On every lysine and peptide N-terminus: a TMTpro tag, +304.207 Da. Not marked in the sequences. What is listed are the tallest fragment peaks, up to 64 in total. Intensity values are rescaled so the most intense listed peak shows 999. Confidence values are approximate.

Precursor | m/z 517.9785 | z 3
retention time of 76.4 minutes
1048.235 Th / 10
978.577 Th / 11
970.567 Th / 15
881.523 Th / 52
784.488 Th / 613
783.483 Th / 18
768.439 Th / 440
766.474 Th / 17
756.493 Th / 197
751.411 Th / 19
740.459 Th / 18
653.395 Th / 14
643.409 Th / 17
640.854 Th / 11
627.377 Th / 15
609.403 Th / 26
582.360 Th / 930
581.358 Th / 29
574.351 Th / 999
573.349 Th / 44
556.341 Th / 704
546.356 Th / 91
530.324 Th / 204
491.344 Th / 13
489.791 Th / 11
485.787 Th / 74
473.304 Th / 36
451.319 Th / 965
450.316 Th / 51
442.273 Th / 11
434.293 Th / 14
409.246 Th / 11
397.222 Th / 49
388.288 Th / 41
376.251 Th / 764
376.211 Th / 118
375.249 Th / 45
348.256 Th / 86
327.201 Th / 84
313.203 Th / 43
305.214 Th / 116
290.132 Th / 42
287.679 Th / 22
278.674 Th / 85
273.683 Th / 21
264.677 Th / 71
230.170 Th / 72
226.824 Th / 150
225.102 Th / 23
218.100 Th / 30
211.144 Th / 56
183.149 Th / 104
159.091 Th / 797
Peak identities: y1 +K = 451.32 | y2 +M = 582.36 | y3 +W = 768.44 | y4 +L = 881.52 | y5 +P = 978.58 | y5++ = 489.79 | b1 +A = 376.25 | b2 +P = 473.30 | b3 +T = 574.35 | b5 +PL = 784.49 | b6 +W = 970.57 | y1-NH3 = 434.29 | y3-NH3 = 751.41 | y3-NH3++ = 376.21 | b3-H2O = 556.34 | b4-H2O = 653.40 | b5-H2O = 766.47 | a1 = 348.26 | a3 = 546.36 | a5 = 756.49 | int PL-CO = 183.15 | int PL = 211.14 | int PLW = 397.22 | int PTPL = 409.25 | imm. W = 159.09 | whole tag = 305.21
Likeliest peptide: APTPLWMK, probability 0.99
Intensity explained: 85%
Cleavages seen: 7 of 7
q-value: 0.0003
Precursor neutral mass: 1550.914 Da
Stretches of unproven order: none

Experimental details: Protein digestion was performed with trypsin. Which instrument? Orbitrap Fusion Lumos.